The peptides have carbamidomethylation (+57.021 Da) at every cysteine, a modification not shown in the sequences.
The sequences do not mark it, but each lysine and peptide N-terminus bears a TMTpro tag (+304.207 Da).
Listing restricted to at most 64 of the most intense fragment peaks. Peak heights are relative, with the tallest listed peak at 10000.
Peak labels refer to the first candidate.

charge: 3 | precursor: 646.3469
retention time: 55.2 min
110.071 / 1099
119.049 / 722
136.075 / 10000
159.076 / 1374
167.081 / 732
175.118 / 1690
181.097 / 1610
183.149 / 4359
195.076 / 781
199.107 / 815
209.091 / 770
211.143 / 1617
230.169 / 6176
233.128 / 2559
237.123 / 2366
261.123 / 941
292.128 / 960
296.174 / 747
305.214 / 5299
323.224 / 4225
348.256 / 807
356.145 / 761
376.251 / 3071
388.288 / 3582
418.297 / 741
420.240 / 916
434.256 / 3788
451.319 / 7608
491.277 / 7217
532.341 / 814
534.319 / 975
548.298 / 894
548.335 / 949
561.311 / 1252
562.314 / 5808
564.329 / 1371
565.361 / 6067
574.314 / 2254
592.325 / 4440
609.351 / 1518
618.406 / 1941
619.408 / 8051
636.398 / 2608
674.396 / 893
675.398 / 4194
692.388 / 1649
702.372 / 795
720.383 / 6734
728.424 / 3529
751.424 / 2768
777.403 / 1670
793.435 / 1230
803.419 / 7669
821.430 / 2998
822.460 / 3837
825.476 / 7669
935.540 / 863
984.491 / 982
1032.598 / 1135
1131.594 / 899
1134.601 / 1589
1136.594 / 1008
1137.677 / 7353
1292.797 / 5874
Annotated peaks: Y immonium 136.075, int PY-CO 233.128, int PY 261.123, int YQ 292.128, cleaved tag 305.214, a1 348.256, b1 376.251, y1 451.319, b2 491.277, y2-NH3 548.335, a3 564.329, y2 565.361, b3-H2O 574.314, b3 592.325, a4 692.388, b4-H2O 702.372, b4 720.383, y3 728.424, a5 793.435, b5-H2O 803.419, b5 821.430, y4 825.476, b6 984.491
Call: ADTQTYQPYNK (99%)
Mods: only the fixed ones
Error: +0.1 ppm
Cleavages seen: 10 of 10
From protein: Enhancer of rudimentary homolog (Erh, P84089)
Location: 74-84
Taxon: Mus musculus
Measured neutral mass: 1936.019 Da
Stretches of unproven order: none

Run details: The sample material stems from Mus musculus. Recorded for this sample: material: chondrocytes; extract: total protein (unenriched); fraction: 03. The digesting enzyme was trypsin. Mass spectrometer used: Orbitrap Fusion Lumos.